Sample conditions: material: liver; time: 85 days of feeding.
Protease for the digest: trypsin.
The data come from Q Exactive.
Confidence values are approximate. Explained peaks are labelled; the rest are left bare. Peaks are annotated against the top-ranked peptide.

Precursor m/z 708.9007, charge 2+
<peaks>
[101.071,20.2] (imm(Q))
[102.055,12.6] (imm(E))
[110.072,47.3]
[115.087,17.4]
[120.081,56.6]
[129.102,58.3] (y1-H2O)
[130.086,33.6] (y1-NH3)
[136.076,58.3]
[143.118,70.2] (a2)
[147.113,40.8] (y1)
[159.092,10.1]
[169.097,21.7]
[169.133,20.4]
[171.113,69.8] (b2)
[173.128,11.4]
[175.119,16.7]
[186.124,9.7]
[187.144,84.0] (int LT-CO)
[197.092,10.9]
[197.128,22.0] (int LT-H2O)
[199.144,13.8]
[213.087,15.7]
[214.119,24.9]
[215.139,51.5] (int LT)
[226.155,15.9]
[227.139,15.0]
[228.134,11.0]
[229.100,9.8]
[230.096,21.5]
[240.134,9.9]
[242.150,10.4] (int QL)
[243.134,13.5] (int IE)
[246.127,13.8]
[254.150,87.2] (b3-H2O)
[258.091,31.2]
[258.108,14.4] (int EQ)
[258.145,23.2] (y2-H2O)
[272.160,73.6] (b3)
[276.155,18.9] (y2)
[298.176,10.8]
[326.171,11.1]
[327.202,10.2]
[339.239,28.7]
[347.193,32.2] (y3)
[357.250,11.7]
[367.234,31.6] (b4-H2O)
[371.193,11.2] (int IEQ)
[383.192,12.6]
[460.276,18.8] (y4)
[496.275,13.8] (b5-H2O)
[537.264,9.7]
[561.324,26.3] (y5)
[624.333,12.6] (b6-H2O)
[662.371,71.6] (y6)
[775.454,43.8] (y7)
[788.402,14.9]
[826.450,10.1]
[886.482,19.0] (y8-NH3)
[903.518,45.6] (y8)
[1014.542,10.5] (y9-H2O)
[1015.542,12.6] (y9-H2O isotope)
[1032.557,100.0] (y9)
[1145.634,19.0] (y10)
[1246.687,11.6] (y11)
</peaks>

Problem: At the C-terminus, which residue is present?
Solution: Lysine, symbol K.

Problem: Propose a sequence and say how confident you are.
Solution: GLTIEQLTTLAEK [firm]

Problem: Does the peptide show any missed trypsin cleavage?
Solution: No.

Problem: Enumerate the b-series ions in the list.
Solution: b2 and b3.

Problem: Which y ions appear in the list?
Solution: y1, y2, y3, y4, y5, y6, y7, y8, y9, y10 and y11.